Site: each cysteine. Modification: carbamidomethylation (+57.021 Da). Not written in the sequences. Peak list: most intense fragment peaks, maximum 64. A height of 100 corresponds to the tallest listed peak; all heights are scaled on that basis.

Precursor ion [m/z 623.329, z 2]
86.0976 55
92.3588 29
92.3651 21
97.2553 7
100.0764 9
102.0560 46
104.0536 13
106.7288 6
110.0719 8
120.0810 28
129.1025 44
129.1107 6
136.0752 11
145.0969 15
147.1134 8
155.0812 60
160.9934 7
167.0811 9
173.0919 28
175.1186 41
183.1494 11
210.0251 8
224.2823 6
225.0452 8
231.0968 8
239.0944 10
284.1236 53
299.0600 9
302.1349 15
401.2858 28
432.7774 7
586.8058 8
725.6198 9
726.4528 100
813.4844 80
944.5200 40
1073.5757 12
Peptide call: ATEMSPIDILR, probability 99%
Mods: none; Formula: C53H92N14O18S; Intensity explained: 69%; Bonds covered: 6 of 10; Protein's organism: Salmo salar
Peak annotations: {"726.4528": "y6", "813.4844": "y7", "155.0812": "b2-H2O", "86.0976": "Imm-L/I", "284.1236": "b3-H2O", "102.0560": "Imm-E", "175.1186": "y1", "944.5200": "y8", "173.0919": "b2", "401.2858": "y3", "145.0969": "a2", "302.1349": "b3", "104.0536": "Imm-M", "1073.5757": "y9", "231.0968": "int. TE"}

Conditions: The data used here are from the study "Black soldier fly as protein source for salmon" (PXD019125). Source organism: Salmo salar. The study tested how diets with graded levels of black soldier fly larvae meal or paste, replacing part of the protein of a fishmeal and plant protein control diet, affect gut health, immune response and the skin mucus proteome of pre-smolt Atlantic salmon. Seven diets (two controls, three larvae meal levels, two larvae paste levels) were fed to triplicate tanks for seven weeks, and skin mucus from three fish per diet was analysed by label-free proteomics. The sample: material: skin mucus; time: 7 weeks of feeding. Digestion of the proteins employed trypsin. Spectra were acquired by HCD fragmentation; the instrument was Q Exactive.